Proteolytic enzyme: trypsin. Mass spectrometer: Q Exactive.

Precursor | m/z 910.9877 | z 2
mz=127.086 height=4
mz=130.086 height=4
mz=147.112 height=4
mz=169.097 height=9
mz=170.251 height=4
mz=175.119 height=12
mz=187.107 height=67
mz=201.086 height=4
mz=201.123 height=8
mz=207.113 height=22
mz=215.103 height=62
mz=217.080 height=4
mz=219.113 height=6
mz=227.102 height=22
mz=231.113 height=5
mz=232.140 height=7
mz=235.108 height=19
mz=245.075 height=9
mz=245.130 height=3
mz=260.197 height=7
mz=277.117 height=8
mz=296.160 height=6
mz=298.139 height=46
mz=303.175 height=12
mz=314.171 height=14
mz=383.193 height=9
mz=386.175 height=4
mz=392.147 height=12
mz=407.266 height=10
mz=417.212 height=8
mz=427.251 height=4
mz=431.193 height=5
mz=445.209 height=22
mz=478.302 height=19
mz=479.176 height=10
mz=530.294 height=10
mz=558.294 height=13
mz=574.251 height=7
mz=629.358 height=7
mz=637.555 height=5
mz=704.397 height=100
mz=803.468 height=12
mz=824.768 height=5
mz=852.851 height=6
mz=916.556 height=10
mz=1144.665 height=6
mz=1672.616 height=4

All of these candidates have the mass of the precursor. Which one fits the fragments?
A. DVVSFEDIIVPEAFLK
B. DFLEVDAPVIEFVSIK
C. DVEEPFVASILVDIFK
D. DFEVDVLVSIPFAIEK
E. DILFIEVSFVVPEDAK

A, i.e. DVVSFEDIIVPEAFLK.

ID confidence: 99%
What each peak is: 130.09 y1-NH3; 147.11 y1; 187.11 a2; 201.09 int. EA; 207.11 int. SF-CO; 215.10 b2; 219.11 int. AF; 227.10 int. PE; 235.11 int. SF; 260.20 y2; 277.12 int. FE; 296.16 b3-H2O; 298.14 int. PEA; 314.17 b3; 383.19 b4-H2O; 392.15 int. FED; 407.27 y3; 445.21 int. PEAF; 478.30 y4; 479.18 int. SFED; 558.29 int. PEAFL; 704.40 y6; 803.47 y7; 916.56 y8; 1144.67 y10